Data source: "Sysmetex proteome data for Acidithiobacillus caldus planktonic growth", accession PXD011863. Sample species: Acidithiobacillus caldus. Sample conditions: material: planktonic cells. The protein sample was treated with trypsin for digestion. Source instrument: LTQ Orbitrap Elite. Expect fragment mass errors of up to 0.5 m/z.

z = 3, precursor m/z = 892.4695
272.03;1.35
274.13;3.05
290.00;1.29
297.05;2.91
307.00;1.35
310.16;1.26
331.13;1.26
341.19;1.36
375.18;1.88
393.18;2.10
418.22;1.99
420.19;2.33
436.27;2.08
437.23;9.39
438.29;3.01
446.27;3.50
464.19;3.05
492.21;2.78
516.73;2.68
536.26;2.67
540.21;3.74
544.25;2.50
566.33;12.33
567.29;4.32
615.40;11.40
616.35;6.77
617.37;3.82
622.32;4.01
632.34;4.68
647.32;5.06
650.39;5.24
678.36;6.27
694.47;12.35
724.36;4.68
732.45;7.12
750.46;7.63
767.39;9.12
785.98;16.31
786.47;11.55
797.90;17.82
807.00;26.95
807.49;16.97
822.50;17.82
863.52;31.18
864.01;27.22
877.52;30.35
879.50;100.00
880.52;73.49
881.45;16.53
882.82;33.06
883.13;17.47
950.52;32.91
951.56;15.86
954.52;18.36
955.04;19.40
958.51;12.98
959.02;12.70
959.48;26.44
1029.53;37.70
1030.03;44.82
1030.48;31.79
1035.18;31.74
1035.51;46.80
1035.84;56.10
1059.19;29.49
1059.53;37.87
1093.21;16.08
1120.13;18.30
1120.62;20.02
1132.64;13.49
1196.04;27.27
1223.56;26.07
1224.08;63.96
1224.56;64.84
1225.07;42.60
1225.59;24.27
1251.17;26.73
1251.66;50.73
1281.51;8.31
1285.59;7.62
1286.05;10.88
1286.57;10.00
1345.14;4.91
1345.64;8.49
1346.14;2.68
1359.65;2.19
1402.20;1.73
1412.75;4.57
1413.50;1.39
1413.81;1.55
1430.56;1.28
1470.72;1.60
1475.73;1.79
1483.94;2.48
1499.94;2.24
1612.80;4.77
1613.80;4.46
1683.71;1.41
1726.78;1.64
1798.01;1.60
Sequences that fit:
* IINVTDASLRDTLAELAGQQEYVR 99%
Modifications: none | Theoretical neutral mass: 2674.3926 Da | Cleavages seen: 12 of 23 | Source protein: Nitroreductase A (BAE27_11310, A0A1E7YL74) | Position in protein: 48-71
Peak identities: 879.50 [y7+] | 950.52 [y8+] | 863.52 [b16++] | 1059.19 [y19-H2O++] | 807.00 [b15++] | 1251.17 [b23++] | 1120.13 [b21++] | 797.90 [b15-H2O++] | 822.50 [y6+] | 951.56 [y8+ isotope] | 694.47 [y5+] | 566.33 [y4+] | 786.47 [a8+] | 437.23 [y3+] | 1281.51 [y23++ or b12-H2O+] | 1612.80 [b15+] | 632.34 [y11++] | 1412.75 [b13+] | 1613.80 [b15+ isotope] | 567.29 [y4+ isotope] | 274.13 [y2+] | 438.29 [y3+ isotope] | 1483.94 [b14+] | 420.19 [y3-NH3+] | 1359.65 [y12-NH3+] | 341.19 [b3+]